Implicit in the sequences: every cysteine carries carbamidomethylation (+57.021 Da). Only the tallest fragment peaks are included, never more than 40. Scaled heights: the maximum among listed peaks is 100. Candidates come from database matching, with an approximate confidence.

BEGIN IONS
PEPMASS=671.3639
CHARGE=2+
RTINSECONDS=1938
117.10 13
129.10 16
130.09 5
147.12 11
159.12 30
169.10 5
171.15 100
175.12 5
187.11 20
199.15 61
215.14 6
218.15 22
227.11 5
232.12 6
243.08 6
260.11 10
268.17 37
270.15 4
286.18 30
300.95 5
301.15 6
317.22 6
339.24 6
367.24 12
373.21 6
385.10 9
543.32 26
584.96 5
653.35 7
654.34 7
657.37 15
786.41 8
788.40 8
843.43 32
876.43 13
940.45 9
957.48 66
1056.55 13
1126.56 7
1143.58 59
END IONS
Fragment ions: 147.12 [y1 +K], 218.15 [y2 +A], 317.22 [y3 +V], 543.32 [y5 +PE], 657.37 [y6 +N], 786.41 [y7 +E], 843.43 [y8 +G], 957.48 [y9 +N], 1056.55 [y10 +V], 1143.58 [y11 +S], 199.15 [b2 +VV], 286.18 [b3 +S], 129.10 [y1-H2O], 130.09 [y1-NH3], 940.45 [y9-NH3], 1126.56 [y11-NH3], 268.17 [b3-H2O], 367.24 [b4-H2O], 171.15 [a2], 159.12 [internal VS-CO], 169.10 [internal VS-H2O], 187.11 [internal VS], 227.11 [internal PE], 301.15 [internal SVN]
Top hit: VVSVNGENPEVAK
Confidence: 99%
Formula: C57H96N16O21; Calculated mass: 1340.6936 Da; Precursor error: +14.6 ppm; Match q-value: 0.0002; Protein match: Transcription termination factor Rho (rho, A0A2X0QN42); Location: 136-148; Species: Brochothrix thermosphacta

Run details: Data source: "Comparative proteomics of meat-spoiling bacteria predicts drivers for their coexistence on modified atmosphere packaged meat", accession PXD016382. Sample details: material: bacterial cells; medium: meat simulation medium; time: exponential growth phase. Protein cleavage by trypsin. Setup: Q Exactive HF-X, HCD.